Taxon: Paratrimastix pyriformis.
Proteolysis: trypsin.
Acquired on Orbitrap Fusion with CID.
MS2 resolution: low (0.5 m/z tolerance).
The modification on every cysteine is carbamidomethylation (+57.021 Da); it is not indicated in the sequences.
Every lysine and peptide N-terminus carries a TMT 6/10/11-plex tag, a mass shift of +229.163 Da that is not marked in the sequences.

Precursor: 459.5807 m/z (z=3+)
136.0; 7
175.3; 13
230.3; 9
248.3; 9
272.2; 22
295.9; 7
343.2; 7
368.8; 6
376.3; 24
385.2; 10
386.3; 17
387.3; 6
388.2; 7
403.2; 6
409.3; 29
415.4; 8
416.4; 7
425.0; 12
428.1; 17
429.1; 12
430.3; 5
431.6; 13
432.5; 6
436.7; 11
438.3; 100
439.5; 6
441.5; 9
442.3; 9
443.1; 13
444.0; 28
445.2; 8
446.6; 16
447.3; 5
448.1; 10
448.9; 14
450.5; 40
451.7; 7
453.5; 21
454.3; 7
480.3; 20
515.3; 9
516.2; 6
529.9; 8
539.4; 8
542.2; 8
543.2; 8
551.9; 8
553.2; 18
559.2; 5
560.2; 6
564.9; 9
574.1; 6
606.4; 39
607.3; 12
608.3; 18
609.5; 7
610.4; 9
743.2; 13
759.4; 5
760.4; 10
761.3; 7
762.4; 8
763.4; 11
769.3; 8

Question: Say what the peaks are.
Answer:
* 175.3 = y1
* 272.2 = y2
* 409.3 = y3
* 480.3 = y4
* 608.3 = y5
* 386.3 = y6^2+
* 388.2 = b2
* 606.4 = b4
* 385.2 = b5^2+
* 553.2 = b8^2+
* 376.3 = b5-H2O^2+
* 136.0 = imm Y
* 607.3 = b4 iso1

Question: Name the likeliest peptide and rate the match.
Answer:
  SAAFYQAHPR (confidence 99%)

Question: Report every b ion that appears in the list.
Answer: b2, b4, b5 and b8.

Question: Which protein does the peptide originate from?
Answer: Tubulin-folding cofactor E (PAPYR_195, A0ABQ8UWW8), residues 378 to 387.